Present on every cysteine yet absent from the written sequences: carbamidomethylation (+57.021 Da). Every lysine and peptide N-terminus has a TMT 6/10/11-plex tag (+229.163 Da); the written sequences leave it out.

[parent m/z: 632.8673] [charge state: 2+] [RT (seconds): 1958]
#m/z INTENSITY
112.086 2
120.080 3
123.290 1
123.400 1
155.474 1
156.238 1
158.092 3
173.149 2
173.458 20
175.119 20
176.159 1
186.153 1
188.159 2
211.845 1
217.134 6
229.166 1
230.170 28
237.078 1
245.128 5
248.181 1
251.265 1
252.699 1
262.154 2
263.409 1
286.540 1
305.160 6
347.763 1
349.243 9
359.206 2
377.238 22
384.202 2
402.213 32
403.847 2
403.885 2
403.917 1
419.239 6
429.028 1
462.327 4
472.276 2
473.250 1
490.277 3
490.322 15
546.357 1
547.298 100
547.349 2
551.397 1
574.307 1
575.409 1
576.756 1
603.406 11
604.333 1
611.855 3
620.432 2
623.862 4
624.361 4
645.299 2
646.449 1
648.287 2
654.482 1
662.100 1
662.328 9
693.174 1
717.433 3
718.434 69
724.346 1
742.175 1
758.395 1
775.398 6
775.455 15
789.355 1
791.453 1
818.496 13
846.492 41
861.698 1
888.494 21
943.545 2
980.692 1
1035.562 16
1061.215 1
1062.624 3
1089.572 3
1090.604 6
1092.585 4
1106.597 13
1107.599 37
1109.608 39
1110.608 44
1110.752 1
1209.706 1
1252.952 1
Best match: FLLDGAPFR
Certainty: 0.99
Next best: nothing close
Mods: only the fixed ones; Monoisotopic mass: 1263.7178 Da; Precursor error: +1.7 ppm; Share of listed intensity explained: 65%; Cleavages seen: 8 of 8; Protein: Beta-galactosidase-1-like protein (GLB1L, Q6UWU2); Protein's organism: Homo sapiens; Measured neutral mass: 1263.720 Da; Order not shown by the fragments: none
Peak annotations: {"175.119": "y1", "419.239": "y3", "490.277": "y4", "547.298": "y5", "662.328": "y6", "888.494": "y8", "377.238": "b1", "490.322": "b2", "603.406": "b3", "718.434": "b4", "775.455": "b5", "846.492": "b6", "943.545": "b7", "1090.604": "b8", "158.092": "y1-NH3", "305.160": "y2-NH3", "402.213": "y3-NH3", "473.250": "y4-NH3", "645.299": "y6-NH3", "349.243": "a1", "462.327": "a2", "575.409": "a3", "818.496": "a6", "1062.624": "a8", "623.862": "prec-H2O^2", "217.134": "int. PF-CO", "245.128": "int. PF", "112.086": "immonium R-NH3", "120.080": "immonium F", "230.170": "intact tag", "624.361": "prec-H2O^2 iso1"}

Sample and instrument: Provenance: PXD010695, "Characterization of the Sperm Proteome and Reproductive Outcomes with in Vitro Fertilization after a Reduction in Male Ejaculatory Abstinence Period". Sample species: Homo sapiens. Protein cleavage by trypsin. Instrument = Orbitrap Fusion; fragmentation = HCD.